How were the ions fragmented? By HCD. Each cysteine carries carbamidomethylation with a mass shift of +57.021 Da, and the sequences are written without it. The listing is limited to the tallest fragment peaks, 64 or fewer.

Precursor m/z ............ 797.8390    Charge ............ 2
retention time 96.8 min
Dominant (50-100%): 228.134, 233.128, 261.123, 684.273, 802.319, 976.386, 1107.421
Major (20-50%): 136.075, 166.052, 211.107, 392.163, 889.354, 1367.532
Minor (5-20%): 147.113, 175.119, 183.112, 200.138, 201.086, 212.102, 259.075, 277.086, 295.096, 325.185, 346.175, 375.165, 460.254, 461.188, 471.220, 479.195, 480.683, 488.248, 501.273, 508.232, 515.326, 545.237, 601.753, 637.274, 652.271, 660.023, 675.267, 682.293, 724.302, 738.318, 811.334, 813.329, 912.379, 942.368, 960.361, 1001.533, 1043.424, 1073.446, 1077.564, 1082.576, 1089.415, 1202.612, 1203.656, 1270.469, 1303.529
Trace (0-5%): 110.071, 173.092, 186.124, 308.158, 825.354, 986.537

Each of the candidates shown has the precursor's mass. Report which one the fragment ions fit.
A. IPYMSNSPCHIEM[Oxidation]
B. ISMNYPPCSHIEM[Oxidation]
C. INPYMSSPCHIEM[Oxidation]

Option: C; peptide: INPYMSSPCHIEM[Oxidation]. A count of matched b and y ions gives 5 for A, 4 for B and 12 for C.

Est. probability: 99%
Ion assignments:
| m/z | ion |
|---|---|
| 261.123 | internal PY |
| 233.128 | internal PY-CO |
| 684.273 | y11++ |
| 976.386 | y8 |
| 802.319 | y6 |
| 228.134 | b2 |
| 1107.421 | y9 |
| 889.354 | y7 |
| 1367.532 | y11 |
| 136.075 | imm. Y |
| 166.052 | y1 |
| 392.163 | internal PYM |
| 211.107 | b2-NH3 |
| 277.086 | y2-H2O |
| 545.237 | y4 |
| 375.165 | internal NPY |
| 295.096 | y2 |
| 479.195 | internal PYMS |
| 1043.424 | y9-CH4SO |
| 200.138 | a2 |
| 652.271 | y11-CH4SO++ |
| 738.318 | y6-CH4SO |
| 508.232 | internal PCHI |
| 488.248 | b4 |
| 637.274 | internal PCHIE |
| 675.267 | y11-H2O++ |
| 212.102 | internal NP |
| 471.220 | b4-NH3 |
| 460.254 | a4 |
| 325.185 | b3 |
| 1089.415 | y9-H2O |
| 912.379 | y8-CH4SO |
| 825.354 | y7-CH4SO |
| 308.158 | b3-NH3 |
| 110.071 | imm. H |